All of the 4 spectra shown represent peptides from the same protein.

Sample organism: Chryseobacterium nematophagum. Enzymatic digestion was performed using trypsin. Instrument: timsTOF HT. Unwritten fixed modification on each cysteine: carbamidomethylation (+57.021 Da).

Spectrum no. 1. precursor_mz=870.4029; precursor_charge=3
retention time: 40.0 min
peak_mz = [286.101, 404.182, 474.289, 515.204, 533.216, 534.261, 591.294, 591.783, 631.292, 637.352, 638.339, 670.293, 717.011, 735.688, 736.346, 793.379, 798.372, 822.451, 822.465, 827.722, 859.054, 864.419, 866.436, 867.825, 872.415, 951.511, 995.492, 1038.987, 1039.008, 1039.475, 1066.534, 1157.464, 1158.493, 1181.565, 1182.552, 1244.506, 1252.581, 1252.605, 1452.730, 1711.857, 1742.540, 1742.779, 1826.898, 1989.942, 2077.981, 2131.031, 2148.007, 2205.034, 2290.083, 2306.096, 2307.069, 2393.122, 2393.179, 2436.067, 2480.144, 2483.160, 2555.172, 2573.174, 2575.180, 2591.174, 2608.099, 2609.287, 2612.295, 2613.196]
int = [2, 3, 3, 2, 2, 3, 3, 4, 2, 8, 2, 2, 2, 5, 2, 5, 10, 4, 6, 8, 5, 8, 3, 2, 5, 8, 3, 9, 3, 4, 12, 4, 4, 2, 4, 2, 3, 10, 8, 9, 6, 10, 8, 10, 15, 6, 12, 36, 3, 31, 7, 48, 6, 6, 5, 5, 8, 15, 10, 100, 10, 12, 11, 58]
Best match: ESSTGASYN[Deamidated]KMSLADDEGKYWLR [98%]
Peak assignments: 286.101 b3-H2O, 474.289 y3, 515.204 b6-H2O, 533.216 b6, 591.294 y9 2+, 637.352 y4, 670.293 b13-H2O 2+, 822.465 y6, 951.511 y7, 995.492 y16 2+, 1038.987 y17 2+, 1066.534 y8, 1157.464 b11, 1181.565 y9, 1244.506 b12, 1252.605 y10, 1452.730 y12, 1711.857 y14, 1826.898 y15, 1989.942 y16, 2131.031 y18-NH3, 2148.007 y18, 2205.034 y19, 2306.096 y20, 2393.122 y21, 2480.144 y22

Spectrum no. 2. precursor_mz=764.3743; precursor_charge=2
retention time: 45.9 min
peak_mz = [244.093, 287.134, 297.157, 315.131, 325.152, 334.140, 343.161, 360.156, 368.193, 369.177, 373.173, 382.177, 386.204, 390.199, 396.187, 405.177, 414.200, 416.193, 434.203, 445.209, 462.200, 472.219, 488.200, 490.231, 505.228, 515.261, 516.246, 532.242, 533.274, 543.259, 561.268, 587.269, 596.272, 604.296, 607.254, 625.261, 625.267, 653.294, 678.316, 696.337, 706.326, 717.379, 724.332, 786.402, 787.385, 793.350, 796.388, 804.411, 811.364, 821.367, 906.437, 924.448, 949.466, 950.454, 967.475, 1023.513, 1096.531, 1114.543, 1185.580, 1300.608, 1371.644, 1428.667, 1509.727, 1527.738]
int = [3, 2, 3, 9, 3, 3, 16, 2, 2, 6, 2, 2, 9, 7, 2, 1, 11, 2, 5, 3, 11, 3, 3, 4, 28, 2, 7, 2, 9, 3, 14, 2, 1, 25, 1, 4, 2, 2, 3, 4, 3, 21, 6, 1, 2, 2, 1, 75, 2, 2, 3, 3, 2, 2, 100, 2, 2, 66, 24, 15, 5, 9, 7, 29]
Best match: VGADAFYSLVDNEK [99%]
Peak assignments: 244.093 internal NE, 315.131 internal GADA, 325.152 b4-H2O, 334.140 internal DAF, 343.161 b4, 373.173 y3-NH3, 382.177 internal AFY, 386.204 a5, 390.199 y3, 396.187 b5-H2O, 405.177 internal ADAF, 414.200 b5, 488.200 y4-NH3, 505.228 y4, 533.274 a6, 543.259 b6-H2O, 561.268 b6, 587.269 y5-NH3, 604.296 y5, 696.337 a7, 706.326 b7-H2O, 717.379 y6, 724.332 b7, 786.402 y7-H2O, 787.385 y7-NH3, 793.350 b8-H2O, 804.411 y7, 811.364 b8, 906.437 b9-H2O, 924.448 b9, 949.466 y8-H2O, 950.454 y8-NH3, 967.475 y8, 1023.513 b10, 1096.531 y9-H2O, 1114.543 y9, 1185.580 y10, 1300.608 y11, 1371.644 y12, 1428.667 y13, 1527.738 precursor

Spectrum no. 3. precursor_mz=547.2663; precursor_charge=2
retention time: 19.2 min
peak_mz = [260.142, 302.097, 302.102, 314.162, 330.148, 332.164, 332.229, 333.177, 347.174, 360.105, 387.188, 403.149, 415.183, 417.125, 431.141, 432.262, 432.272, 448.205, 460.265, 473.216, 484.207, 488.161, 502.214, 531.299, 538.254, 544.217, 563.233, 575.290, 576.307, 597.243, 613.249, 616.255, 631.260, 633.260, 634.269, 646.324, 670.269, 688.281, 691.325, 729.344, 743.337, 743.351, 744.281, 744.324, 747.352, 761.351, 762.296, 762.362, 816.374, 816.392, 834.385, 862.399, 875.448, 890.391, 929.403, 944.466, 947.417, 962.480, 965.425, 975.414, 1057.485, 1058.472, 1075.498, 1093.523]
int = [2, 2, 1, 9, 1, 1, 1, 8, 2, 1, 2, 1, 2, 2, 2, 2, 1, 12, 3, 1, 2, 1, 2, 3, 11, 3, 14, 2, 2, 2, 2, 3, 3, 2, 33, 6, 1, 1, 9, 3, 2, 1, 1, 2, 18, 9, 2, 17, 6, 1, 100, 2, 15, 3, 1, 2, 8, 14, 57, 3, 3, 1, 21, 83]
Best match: KMSLADDEGK [99%]
Peak assignments: 260.142 b2, 302.097 internal ADD, 330.148 b3-NH3, 332.164 internal MSL, 333.177 y3, 347.174 b3, 360.105 internal DDE, 387.188 internal SLAD, 415.183 internal LADD, 417.125 internal DDEG, 431.141 internal ADDE, 432.262 a4, 448.205 y4, 460.265 b4, 531.299 b5, 538.254 precursor-H2O 2+, 563.233 y5, 616.255 y6-H2O, 634.269 y6, 646.324 b6, 729.344 y7-H2O, 743.337 b7-H2O, 744.324 b7-NH3, 747.352 y7, 761.351 b7, 816.374 y8-H2O, 834.385 y8, 862.399 a8, 890.391 b8, 929.403 b9-H2O, 947.417 b9, 965.425 y9, 1093.523 precursor

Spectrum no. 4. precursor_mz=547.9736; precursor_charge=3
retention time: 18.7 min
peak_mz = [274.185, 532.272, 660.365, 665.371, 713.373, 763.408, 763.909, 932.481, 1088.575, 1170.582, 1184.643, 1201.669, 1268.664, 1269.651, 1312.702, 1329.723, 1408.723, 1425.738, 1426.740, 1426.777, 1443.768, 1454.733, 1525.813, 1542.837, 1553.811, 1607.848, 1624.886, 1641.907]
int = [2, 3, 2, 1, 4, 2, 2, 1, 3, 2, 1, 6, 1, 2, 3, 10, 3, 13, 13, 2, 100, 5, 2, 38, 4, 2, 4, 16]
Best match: VVNQIRGTNKQ[Deamidated]EVR [95%]
Peak assignments: 274.185 y2, 532.272 y4, 660.365 y5, 665.371 y11 2+, 763.408 y13-NH3 2+, 763.909 y13-NH3 2+ 13C, 932.481 y8, 1088.575 y9, 1184.643 y10-NH3, 1201.669 y10, 1312.702 y11-NH3, 1329.723 y11, 1426.740 y12-NH3, 1443.768 y12, 1525.813 y13-NH3, 1542.837 y13, 1641.907 precursor

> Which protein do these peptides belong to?
T9SS C-terminal target domain-containing protein (D1632_04965, A0A3M7LFJ5).

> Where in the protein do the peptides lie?
ESSTGASYNKMSLADDEGKYWLR (572-594), KMSLADDEGK (581-590), VGADAFYSLVDNEK (627-640), VVNQIRGTNKQEVR (768-781).

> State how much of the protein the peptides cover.
That is 51 of 806 residues, so 6%.